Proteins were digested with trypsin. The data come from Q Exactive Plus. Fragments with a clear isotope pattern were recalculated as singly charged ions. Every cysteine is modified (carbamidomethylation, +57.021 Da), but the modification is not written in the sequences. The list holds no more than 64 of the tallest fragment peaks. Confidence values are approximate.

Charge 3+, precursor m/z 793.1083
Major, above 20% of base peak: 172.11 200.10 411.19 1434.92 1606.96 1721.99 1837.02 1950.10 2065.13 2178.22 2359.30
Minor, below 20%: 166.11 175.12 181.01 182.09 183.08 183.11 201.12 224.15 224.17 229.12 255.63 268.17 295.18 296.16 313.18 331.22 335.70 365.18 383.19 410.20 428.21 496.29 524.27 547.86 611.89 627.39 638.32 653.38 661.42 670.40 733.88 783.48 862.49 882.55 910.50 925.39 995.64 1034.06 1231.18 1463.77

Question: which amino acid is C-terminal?
R, arginine.

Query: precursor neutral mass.
Multiplying (m/z − 1.00728) by 3 gives a neutral mass of 2376.303 Da.

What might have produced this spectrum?
QALDIDDGDLVQVIVIPIERR
Confidence in the match: confident, 99%

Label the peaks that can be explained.
1837.02: y_16+; 1606.96: y_14+; 2178.22: y_19+; 1950.10: y_17+; 2065.13: y_18+; 1721.99: y_15+; 411.19: b_4-NH3+; 1434.92: y_12+; 200.10: b_2+; 172.11: a_2+; 296.16: b_3-NH3+; 670.40: y_5+; 410.20: b_4-H2O+; 229.12: int. LD; 313.18: b_3+; 182.09: b_2-H2O+; 201.12: int. LD-CO; 653.38: y_5-NH3+; 428.21: b_4+; 335.70: y_5++; 995.64: y_8+; 783.48: y_6+; 331.22: y_2+; 175.12: y_1+; 611.89: y_10++; 183.08: b_2-NH3+; 496.29: int. PIER; 295.18: b_3-H2O+; 547.86: y_9++; 925.39: b_9-H2O+; 166.11: y_2++; 661.42: y_11++; 882.55: y_7+; 524.27: b_5-NH3+; 910.50: y_16-NH3++; 638.32: b_6-H2O+

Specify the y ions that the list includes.
y1, y2, y5, y6, y7, y8, y9, y10, y11, y12, y14, y15, y16, y17, y18 and y19.